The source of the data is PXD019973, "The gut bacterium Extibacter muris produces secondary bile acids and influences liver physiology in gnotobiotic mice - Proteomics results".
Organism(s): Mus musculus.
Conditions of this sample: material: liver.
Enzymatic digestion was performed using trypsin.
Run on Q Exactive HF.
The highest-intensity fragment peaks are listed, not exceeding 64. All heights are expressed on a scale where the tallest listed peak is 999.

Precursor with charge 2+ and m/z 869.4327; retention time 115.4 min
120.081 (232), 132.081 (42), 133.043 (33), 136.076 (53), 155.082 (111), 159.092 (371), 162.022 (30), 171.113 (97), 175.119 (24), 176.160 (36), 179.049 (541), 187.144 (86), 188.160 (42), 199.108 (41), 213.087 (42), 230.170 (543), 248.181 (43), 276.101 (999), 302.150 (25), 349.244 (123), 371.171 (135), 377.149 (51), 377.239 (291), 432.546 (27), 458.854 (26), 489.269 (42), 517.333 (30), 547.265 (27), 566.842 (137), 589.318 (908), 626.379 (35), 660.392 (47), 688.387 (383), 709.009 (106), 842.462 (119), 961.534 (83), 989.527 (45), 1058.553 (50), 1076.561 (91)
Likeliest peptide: (tmt)-FPDVPGFSWVTPC(cam) (high)
Modifications: a TMT 6/10/11-plex tag on the N-terminus and carbamidomethylation on C13; Chemical formula: C80[13C]4H117N16[15N]O21S; Theoretical neutral mass: 1736.8435 Da; Precursor error: +4.2 ppm; Bonds covered: 9 of 12; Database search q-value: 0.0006; Protein: Arginase-1 (Arg1, Q61176); Location: 156-168; Termini: one end was not made by the enzyme; Order taken from the database: P2-D3, P5-G6, W9-V10
Labelled peaks:
* 120.08 = F immonium
* 133.04 = C(cam) immonium
* 155.08 = internal PG
* 159.09 = W immonium
* 171.11 = internal TP-CO
* 179.05 = y1
* 199.11 = internal TP
* 213.09 = internal PD
* 230.17 = tag ion
* 276.10 = y2
* 302.15 = internal PGF
* 349.24 = a1
* 377.15 = y3
* 377.24 = b1
* 589.32 = b3
* 660.39 = a4
* 688.39 = b4
* 842.46 = b6
* 961.53 = a7
* 989.53 = b7
* 1058.55 = b8-H2O
* 1076.56 = b8